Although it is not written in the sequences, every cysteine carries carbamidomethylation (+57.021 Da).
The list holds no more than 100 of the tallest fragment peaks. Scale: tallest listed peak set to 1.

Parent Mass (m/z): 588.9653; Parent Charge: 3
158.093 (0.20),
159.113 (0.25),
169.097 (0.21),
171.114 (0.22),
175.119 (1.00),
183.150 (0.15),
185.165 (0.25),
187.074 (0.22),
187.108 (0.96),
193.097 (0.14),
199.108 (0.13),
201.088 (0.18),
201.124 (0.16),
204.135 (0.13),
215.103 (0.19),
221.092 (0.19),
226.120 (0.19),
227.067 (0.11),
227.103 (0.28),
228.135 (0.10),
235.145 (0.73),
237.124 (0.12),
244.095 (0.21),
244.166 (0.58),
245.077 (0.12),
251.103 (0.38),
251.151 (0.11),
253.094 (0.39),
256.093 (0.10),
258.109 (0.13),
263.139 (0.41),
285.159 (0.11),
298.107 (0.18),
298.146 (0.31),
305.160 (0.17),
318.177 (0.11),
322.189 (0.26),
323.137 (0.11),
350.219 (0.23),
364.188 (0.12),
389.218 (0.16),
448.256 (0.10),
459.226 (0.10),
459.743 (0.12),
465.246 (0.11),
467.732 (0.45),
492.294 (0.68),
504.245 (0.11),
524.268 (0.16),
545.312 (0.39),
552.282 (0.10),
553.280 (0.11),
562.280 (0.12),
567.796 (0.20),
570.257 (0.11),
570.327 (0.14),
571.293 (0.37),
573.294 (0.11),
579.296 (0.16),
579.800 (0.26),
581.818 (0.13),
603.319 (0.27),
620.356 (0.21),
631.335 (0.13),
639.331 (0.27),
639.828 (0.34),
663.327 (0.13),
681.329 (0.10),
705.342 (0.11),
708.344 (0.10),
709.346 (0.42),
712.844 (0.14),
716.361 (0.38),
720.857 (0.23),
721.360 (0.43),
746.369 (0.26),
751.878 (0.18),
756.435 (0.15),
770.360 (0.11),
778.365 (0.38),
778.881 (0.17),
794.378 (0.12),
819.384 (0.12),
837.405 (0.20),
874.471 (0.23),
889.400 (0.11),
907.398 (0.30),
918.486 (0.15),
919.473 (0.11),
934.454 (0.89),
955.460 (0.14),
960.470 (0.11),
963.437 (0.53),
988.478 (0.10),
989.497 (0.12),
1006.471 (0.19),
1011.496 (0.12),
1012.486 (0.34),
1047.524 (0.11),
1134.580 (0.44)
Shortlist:
  VYAPEAPYKDQEQVK - 90%
Error: +0.6 ppm; Intensity explained: 14%; Bond coverage: 7 of 14; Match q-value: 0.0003; Measured neutral mass: 1763.874 Da
Fragment ions: 631.34 (y5) | 746.37 (y6) | 874.47 (y7) | 1134.58 (y9) | 567.80 (y9^2) | 603.32 (y10^2) | 716.36 (y12^2) | 751.88 (y13^2) | 263.14 (b2) | 235.15 (a2)
Probably co-isolated: VIHDSQNNYDREQQQGLFR, 4+, precursor 587.54. Ions: 175.12 (y1) | 322.19 (y2) | 350.22 (b3) | 465.25 (b4) | 492.29 (y4) | 552.28 (b5) | 620.36 (y5) | 794.38 (b7)

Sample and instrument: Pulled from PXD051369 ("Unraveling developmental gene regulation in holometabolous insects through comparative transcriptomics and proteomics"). Origin (species): Bombyx mori. Conditions of this sample: material: whole animal; time: pupa, day 3 post-pupation; stage: pupa. Peptides were produced with trypsin as the protease. Run on Orbitrap Exploris 480, fragmented with HCD.